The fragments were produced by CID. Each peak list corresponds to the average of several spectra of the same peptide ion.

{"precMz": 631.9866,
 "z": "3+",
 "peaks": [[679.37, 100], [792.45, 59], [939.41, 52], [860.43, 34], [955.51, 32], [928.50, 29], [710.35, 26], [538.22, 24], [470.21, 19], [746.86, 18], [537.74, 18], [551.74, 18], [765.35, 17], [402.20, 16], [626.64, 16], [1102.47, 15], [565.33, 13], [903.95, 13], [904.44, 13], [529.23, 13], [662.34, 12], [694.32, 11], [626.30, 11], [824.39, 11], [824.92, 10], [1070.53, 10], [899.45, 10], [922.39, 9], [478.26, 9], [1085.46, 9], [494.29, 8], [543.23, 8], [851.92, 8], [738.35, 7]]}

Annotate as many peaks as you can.
494.29 [y4], 565.33 [y5], 679.37 [y6], 792.45 [y7], 955.51 [y8], 478.26 [y8^2], 1070.53 [y9], 746.86 [y13^2], 824.92 [y14^2], 860.43 [y15^2], 903.95 [y16^2], 402.20 [b4], 710.35 [b7], 824.39 [b8], 939.41 [b9], 470.21 [b9^2], 1102.47 [b10], 551.74 [b10^2], 662.34 [y6-NH3], 738.35 [y13-NH3^2], 851.92 [y15-NH3^2], 922.39 [b9-NH3], 1085.46 [b10-NH3], 543.23 [b10-NH3^2], 626.30 [prec-NH3^3], 538.22 [PPNND internal], 626.64 [prec-NH3^3 13C], 904.44 [y16^2 13C]

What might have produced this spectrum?
SSARPPNNDYINASFIK
Estimated probability: 99%

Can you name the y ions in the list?
y4, y5, y6, y7, y8, y9, y13, y14, y15 and y16.

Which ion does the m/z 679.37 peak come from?
That peak, m/z 679.37, is y6: the last 6 residues (NASFIK), charge 1+.

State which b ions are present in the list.
b4, b7, b8, b9 and b10.

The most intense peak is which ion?
m/z 679.37 is due to y6, that is, the last 6 residues (NASFIK), charge 1+.